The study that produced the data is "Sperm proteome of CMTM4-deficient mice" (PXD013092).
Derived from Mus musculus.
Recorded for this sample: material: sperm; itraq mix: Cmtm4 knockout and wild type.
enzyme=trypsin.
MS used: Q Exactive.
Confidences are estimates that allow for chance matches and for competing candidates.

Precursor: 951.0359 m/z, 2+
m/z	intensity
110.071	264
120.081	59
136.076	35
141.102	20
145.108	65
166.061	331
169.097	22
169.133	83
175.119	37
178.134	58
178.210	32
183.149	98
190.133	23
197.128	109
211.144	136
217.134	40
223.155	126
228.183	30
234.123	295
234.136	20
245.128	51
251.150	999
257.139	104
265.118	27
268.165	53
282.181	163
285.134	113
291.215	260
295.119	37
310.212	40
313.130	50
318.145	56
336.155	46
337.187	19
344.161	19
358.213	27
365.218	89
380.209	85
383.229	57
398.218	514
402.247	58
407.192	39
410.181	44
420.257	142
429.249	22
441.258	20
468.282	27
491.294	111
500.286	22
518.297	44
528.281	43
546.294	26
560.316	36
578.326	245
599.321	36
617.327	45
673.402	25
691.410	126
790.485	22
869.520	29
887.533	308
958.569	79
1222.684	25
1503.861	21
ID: IHFPLATYAPVISAEK(itraq4) (very high)
Precursor mass error: -0.4 ppm | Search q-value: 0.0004
Ion assignments:
110.071	264	imm. H
120.081	59	imm. F
136.076	35	imm. Y
141.102	20	internal AP-28
145.108	65	cleaved tag
166.061	331	unknown
169.097	22	internal AP
169.133	83	internal PV-28
175.119	37	unknown
178.134	58	unknown
178.210	32	unknown
183.149	98	internal PL-28
190.133	23	unknown
197.128	109	internal PV
211.144	136	internal PL
217.134	40	internal FP-28
223.155	126	a2
228.183	30	unknown
234.123	295	unknown
234.136	20	unknown
245.128	51	internal FP
251.150	999	b2
257.139	104	internal HF-28
265.118	27	internal TY
268.165	53	internal APV
282.181	163	internal PLA
285.134	113	internal HF
291.215	260	y1
295.119	37	unknown
310.212	40	internal PVI
313.130	50	unknown
318.145	56	internal ATY-18
336.155	46	internal ATY
337.187	19	unknown
344.161	19	unknown
358.213	27	internal FPL
365.218	89	unknown
380.209	85	b3-18
383.229	57	internal PLAT
398.218	514	b3
402.247	58	y2-18
407.192	39	internal ATYA
410.181	44	unknown
420.257	142	y2
429.249	22	internal FPLA
441.258	20	unknown
468.282	27	internal PVISA
491.294	111	y3
500.286	22	unknown
518.297	44	unknown
528.281	43	unknown
546.294	26	internal PLATY
560.316	36	y4-18
578.326	245	y4
599.321	36	unknown
617.327	45	internal PLATYA
673.402	25	y5-18
691.410	126	y5
790.485	22	y6
869.520	29	y7-18
887.533	308	y7
958.569	79	y8
1222.684	25	y10
1503.861	21	y13